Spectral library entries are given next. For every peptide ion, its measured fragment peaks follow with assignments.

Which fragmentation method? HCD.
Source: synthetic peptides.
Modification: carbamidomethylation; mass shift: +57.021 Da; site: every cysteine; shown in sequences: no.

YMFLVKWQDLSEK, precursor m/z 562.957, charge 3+
ion at 696.880, 100 "y11++"
ion at 267.116, 31 "a2"
ion at 877.481, 21
ion at 179.049, 18
ion at 295.111, 16 "b2"
ion at 623.346, 15 "y10++"
ion at 219.149, 14
ion at 762.401, 14 "y12++"
ion at 461.737, 13
ion at 566.803, 12 "y9++"
ion at 945.560, 12
ion at 247.144, 11
ion at 219.113, 9
ion at 557.287, 8 "precursor-NH3+++"
ion at 136.076, 8 "Y immonium"
ion at 477.251, 8
ion at 707.375, 8
ion at 551.644, 7
ion at 816.932, 6
ion at 292.133, 6
ion at 832.475, 6
ion at 698.419, 6
ion at 840.412, 5
ion at 556.964, 5
ion at 594.291, 5
ion at 120.081, 5 "F immonium"
ion at 767.481, 5
ion at 556.633, 5
ion at 284.198, 4
ion at 517.268, 4 "y8++"
ion at 953.491, 4
ion at 143.118, 4
ion at 553.812, 4
ion at 171.113, 4
ion at 442.180, 4 "b3"
ion at 456.295, 3
ion at 922.470, 3
ion at 585.335, 3
ion at 693.344, 3
ion at 554.301, 3
ion at 129.103, 3 "y1-H2O"
ion at 476.273, 3 "y4"
ion at 788.435, 3
ion at 553.305, 3
ion at 722.403, 3
ion at 304.165, 3
ion at 389.255, 3
ion at 527.268, 3 "a4"
ion at 905.436, 3 "y7"
ion at 556.299, 3
ion at 639.335, 3
ion at 417.249, 3
ion at 261.161, 2 "int FL"
ion at 147.113, 2 "y1"
ion at 233.165, 2 "int FL-CO"
ion at 557.951, 2
ion at 721.892, 2
ion at 526.936, 2
ion at 525.629, 2
ion at 719.362, 2 "y6"
ion at 825.411, 2
ion at 713.365, 2
ion at 530.331, 2
ion at 464.923, 2 "y11+++"
ion at 525.294, 2
ion at 551.296, 2
ion at 723.384, 2
ion at 473.772, 2
ion at 669.370, 2
ion at 688.369, 2 "y11-NH3++"
ion at 544.292, 2
ion at 822.359, 2
ion at 775.456, 2
ion at 468.221, 2
ion at 544.952, 1
ion at 935.432, 1
ion at 1033.531, 1 "y8"
ion at 411.682, 1
ion at 680.444, 1
ion at 370.246, 1
ion at 591.299, 1 "y5"
ion at 508.603, 1 "y12+++"
ion at 505.256, 1
ion at 541.281, 1
ion at 431.266, 1
ion at 550.626, 1
ion at 267.146, 1
ion at 736.876, 1
ion at 133.043, 1
ion at 687.868, 1 "y11-H2O++"
ion at 555.264, 1 "b4"
ion at 621.346, 1
ion at 524.769, 1
ion at 743.392, 1
ion at 811.498, 1
ion at 721.396, 1
ion at 730.379, 1
ion at 729.894, 1
ion at 704.383, 1
ion at 534.272, 1
Est. probability: 99%